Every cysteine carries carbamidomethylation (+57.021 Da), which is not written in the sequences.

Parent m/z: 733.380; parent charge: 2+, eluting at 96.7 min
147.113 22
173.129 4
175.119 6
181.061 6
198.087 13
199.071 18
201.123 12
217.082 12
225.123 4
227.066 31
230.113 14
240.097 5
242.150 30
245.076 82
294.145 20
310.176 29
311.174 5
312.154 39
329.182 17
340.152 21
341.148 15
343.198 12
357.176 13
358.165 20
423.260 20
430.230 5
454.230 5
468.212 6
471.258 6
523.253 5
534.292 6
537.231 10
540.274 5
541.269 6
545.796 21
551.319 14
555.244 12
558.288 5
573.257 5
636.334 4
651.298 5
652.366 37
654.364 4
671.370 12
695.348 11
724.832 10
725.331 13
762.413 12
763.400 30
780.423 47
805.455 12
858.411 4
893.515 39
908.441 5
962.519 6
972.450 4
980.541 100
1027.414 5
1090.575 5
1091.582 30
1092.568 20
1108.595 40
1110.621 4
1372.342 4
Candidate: EDIQSIQTQLYK - 99%
PTMs: none | Elemental formula: C64H104N16O23 | Calculated monoisotopic mass: 1464.7460 Da | Bond coverage: 10 of 11 | Taxon: Bdellovibrio bacteriovorus | Stretches of unproven order: E1-D2
Peak identities:
980.54	y8+
245.08	b2+
780.42	y6+
1108.60	y9+
893.52	y7+
652.37	y5+
227.07	b2-H2O+
1091.58	y9-NH3+
763.40	y6-NH3+
242.15	int. IQ
310.18	y2+
147.11	y1+
545.80	y9-H2O++
340.15	b3-H2O+
423.26	y3+
358.17	b3+
329.18	int. IQS
551.32	y4+
230.11	int. QT
357.18	int. DIQ
555.24	b5-H2O+
762.41	y6-H2O+
201.12	int. SI
343.20	int. IQT
217.08	a2+
468.21	b4-H2O+
534.29	y4-NH3+
471.26	int. IQTQ
573.26	b5+
430.23	int. SIQT
173.13	int. SI-CO

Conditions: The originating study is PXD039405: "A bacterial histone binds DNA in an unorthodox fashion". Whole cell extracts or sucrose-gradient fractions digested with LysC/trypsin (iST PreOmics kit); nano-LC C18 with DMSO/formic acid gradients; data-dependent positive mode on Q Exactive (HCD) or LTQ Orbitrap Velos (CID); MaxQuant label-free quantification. Experimental condition: organism: Bdellovibrio bacteriovorus; material: cells; extract: whole cell extract; method: Q Exactive, HCD, 120 min gradient. The peptides come from proteins digested with trypsin. Frag. method: HCD.